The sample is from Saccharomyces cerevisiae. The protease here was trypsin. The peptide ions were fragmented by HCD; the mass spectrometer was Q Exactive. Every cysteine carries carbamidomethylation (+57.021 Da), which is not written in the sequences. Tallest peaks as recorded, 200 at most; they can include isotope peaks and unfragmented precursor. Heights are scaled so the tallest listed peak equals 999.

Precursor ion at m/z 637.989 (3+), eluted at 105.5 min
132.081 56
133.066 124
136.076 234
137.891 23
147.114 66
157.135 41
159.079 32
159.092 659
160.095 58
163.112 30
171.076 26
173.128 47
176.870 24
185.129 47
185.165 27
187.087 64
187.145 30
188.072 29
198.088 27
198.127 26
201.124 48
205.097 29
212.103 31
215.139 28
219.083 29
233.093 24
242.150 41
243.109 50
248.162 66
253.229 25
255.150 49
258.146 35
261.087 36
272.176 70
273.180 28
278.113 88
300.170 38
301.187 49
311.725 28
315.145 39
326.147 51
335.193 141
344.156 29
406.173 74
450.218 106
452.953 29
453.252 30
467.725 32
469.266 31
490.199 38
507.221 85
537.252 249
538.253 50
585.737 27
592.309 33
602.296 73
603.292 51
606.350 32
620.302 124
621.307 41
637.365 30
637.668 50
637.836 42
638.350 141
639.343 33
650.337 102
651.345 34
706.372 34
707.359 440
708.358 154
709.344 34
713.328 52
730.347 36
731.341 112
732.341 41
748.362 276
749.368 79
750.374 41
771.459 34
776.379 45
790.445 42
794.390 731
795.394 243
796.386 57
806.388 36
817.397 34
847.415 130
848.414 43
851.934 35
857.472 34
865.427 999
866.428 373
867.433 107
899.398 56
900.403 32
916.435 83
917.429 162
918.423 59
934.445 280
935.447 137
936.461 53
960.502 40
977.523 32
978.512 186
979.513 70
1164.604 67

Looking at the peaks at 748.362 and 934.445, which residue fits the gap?
That is a gap of 186.083, so it matches tryptophan (W) (residue mass 186.079).

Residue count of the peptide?
Number of residues: 17.

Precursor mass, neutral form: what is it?
Neutral mass: 1910.945 Da; formula: (m/z − 1.00728) × 3.

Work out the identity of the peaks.
147.114 (y1) | 248.162 (y2) | 335.193 (y3) | 450.218 (y4) | 537.252 (y5) | 650.337 (y6) | 707.359 (y7) | 794.390 (y8) | 865.427 (y9) | 978.512 (y10) | 278.113 (b2) | 406.173 (b3) | 507.221 (b4) | 620.302 (b5) | 748.362 (b6) | 934.445 (b7) | 776.379 (y8-H2O) | 847.415 (y9-H2O) | 960.502 (y10-H2O) | 261.087 (b2-NH3) | 490.199 (b4-NH3) | 602.296 (b5-H2O) | 730.347 (b6-H2O) | 731.341 (b6-NH3) | 916.435 (b7-H2O) | 592.309 (a5) | 157.135 (LA-CO internal) | 173.128 (LS-CO internal) | 185.129 (LA internal) | 187.145 (TL-CO internal) | 201.124 (LS internal) | 215.139 (TL internal) | 242.150 (LQ internal) | 243.109 (NQ internal) | 258.146 (SGL internal) | 272.176 (WL-CO internal) | 300.170 (WL internal) | 315.145 (QW internal) | 326.147 (NQT-H2O internal) | 344.156 (NQT internal) | 136.076 (imm. Y) | 273.180 (WL-CO internal isotope) | 538.253 (y5 isotope) | 621.307 (b5 isotope) | 651.345 (y6 isotope) | 708.358 (y7 isotope) | 732.341 (b6-NH3 isotope) | 749.368 (b6 isotope) | 750.374 (b6 2nd isotope) | 795.394 (y8 isotope) | 848.414 (y9-H2O isotope) | 866.428 (y9 isotope) | 867.433 (y9 2nd isotope) | 935.447 (b7 isotope) | 979.513 (y10 isotope)

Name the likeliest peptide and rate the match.
YNQTLQWLASGLSDSTK - secure, 99%

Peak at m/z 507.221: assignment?
m/z 507.221 corresponds to b4, i.e. the first 4 residues (YNQT), charge 1+.